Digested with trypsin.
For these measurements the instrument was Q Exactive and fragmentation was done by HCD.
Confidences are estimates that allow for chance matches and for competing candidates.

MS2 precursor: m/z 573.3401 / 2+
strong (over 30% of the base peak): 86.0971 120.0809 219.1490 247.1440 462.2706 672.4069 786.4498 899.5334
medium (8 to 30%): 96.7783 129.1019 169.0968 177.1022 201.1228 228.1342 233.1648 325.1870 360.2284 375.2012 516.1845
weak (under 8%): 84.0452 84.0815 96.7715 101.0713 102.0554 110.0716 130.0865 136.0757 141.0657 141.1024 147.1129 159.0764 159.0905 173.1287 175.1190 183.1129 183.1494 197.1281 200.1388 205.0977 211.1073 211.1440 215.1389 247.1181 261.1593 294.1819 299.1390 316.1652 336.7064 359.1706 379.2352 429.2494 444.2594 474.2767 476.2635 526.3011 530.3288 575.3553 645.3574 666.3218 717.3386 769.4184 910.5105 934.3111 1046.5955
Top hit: VFLNPLPAFK, 50%; VFLNPIPAFK, 50%
I/L variants: identical fragment masses.
Precursor neutral mass: 1144.666 Da
Peaks accounted for (top candidate): 147.11 -> y1, 294.18 -> y2, 462.27 -> y4, 575.36 -> y5, 672.41 -> y6, 336.71 -> y6++, 786.45 -> y7, 899.53 -> y8, 1046.60 -> y9, 247.14 -> b2, 360.23 -> b3, 129.10 -> y1-H2O, 130.09 -> y1-NH3, 444.26 -> y4-H2O, 769.42 -> y7-NH3, 219.15 -> a2, 141.10 -> int PA-CO, 169.10 -> int PA, 183.15 -> int PL-CO, 200.14 -> int LN-CO, 211.14 -> int PL, 228.13 -> int LN, 233.16 -> int FL-CO, 261.16 -> int FL, 316.17 -> int PAF, 325.19 -> int LNP, 375.20 -> int FLN, 379.24 -> int PLPA, 429.25 -> int LPAF, 526.30 -> int PLPAF, 84.08 -> K-NH3 immonium, 86.10 -> L/I immonium, 120.08 -> F immonium